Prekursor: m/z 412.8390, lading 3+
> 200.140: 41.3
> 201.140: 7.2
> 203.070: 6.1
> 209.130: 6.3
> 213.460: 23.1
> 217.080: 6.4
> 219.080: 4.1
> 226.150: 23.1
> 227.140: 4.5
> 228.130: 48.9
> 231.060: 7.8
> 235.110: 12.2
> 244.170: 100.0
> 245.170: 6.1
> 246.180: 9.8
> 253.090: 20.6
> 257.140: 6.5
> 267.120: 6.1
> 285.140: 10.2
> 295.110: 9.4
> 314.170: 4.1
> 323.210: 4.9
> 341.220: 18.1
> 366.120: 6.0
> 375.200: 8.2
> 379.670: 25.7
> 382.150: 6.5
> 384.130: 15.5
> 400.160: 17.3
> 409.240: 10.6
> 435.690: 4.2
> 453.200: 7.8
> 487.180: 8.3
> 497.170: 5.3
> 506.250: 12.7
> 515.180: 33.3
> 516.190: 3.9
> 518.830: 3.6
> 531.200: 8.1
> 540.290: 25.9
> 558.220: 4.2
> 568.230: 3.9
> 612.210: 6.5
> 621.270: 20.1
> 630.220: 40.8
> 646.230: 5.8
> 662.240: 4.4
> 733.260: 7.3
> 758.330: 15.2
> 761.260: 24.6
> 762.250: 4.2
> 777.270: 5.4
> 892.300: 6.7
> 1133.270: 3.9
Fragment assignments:
* 244.17 = y2
* 375.20 = y3
* 506.25 = y4
* 621.27 = y5
* 758.33 = y6
* 379.67 = y6++
* 453.20 = y7++
* 568.23 = y9++
* 217.08 = b2
* 497.17 = b8++
* 227.14 = y2-NH3
* 384.13 = internal HDM
* 400.16 = internal DFH
* 531.20 = internal FHDM
Top candidate: TDDFHDMMPK, 0.99
Elemental formula: C52H77N13O18S2 | Monoisotopic mass: 1235.4951 Da | Error: +0.1 ppm | Bond coverage: 8 of 9 | Source protein: Endoplasmin (Hsp90b1, Q66HD0) | Taxon: Rattus norvegicus | Neutral mass: 1235.495 Da | Order not shown by the fragments: P9-K10

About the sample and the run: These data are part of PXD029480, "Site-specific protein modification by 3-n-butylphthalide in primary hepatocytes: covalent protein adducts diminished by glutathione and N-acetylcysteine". Sample source (organism): Rattus norvegicus. Protein digestion was performed with trypsin. These spectra were measured on Q Exactive HF-X.